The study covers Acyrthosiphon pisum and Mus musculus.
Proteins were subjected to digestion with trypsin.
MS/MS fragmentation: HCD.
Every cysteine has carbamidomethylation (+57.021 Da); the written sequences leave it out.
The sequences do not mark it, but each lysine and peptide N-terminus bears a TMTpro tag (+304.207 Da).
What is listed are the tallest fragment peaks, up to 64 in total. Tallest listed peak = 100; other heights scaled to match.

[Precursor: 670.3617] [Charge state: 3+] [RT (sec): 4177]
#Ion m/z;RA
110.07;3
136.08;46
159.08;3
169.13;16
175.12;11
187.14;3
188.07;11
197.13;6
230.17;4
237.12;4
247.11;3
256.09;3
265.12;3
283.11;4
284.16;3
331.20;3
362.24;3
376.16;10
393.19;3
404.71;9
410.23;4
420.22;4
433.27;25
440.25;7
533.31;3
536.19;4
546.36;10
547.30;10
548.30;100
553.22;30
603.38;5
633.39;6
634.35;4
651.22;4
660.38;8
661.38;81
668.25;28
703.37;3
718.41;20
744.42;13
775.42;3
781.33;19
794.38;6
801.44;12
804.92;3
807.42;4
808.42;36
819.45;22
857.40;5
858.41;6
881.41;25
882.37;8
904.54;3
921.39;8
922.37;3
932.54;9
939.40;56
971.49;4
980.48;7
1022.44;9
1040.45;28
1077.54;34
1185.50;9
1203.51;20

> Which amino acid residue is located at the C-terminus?
Arginine [R].

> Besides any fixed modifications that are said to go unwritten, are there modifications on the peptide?
No.

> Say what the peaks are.
175.12	y1 +R
420.22	y4 +SAS
533.31	y5 +I
634.35	y6 +T
794.38	y7 +C
881.41	y8 +S
980.48	y9 +V
1077.54	y10 +P
433.27	b1 +Q
546.36	b2 +I
603.38	b3 +G
718.41	b4 +D
819.45	b5 +T
932.54	b6 +L
801.44	b5-H2O
904.54	a6
284.16	PVS internal

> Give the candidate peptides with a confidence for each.
QIGDTLPVSCTISASR - 0.99

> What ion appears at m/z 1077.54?
The peak at m/z 1077.54 comes from y10, that is, the last 10 residues (PVSCTISASR), charge 1+.